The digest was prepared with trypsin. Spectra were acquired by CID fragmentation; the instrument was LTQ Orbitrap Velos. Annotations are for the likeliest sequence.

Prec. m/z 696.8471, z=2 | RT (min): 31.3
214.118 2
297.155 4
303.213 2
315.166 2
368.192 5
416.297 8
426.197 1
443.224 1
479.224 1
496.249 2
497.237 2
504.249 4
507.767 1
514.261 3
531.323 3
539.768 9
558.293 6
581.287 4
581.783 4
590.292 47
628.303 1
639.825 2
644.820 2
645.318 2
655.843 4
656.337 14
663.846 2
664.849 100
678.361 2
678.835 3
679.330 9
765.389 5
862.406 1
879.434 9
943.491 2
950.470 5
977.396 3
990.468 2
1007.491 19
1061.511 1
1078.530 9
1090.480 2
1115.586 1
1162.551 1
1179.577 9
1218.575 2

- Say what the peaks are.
  b_2 at 214.118; b_3-18 at 297.155; y_2 at 303.213; b_3 at 315.166; b_4-18 at 368.192; y_3 at 416.297; b_5-17 at 426.197; b_5 at 443.224; b_6-18 at 496.249; b_6-17 at 497.237; y_9^2 at 504.249; y_10-64^2 at 507.767; b_6 at 514.261; y_4 at 531.323; y_10^2 at 539.768; y_11-64^2 at 558.293; y_11-18^2 at 581.287; y_11-17^2 at 581.783; y_11^2 at 590.292; b_7 at 628.303; y_12^2 at 639.825; p-64^2 at 664.849; y_5 at 678.361; y_6 at 765.389; y_7-17 at 862.406; y_7 at 879.434; y_9-64 at 943.491; y_8 at 950.470; b_10 at 977.396; y_9-17 at 990.468; y_9 at 1007.491; y_10-17 at 1061.511; y_10 at 1078.530; b_11 at 1090.480; y_11-17 at 1162.551; y_11 at 1179.577; b_12 at 1218.575

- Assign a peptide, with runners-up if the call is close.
  NVTAGANSM[Oxidation]DIKR
Match probability: 99%

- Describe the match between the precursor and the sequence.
  The expected m/z is 696.8486, making the error -2.2 ppm.

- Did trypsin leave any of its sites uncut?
  Missed cleavage count: 1; located after K12.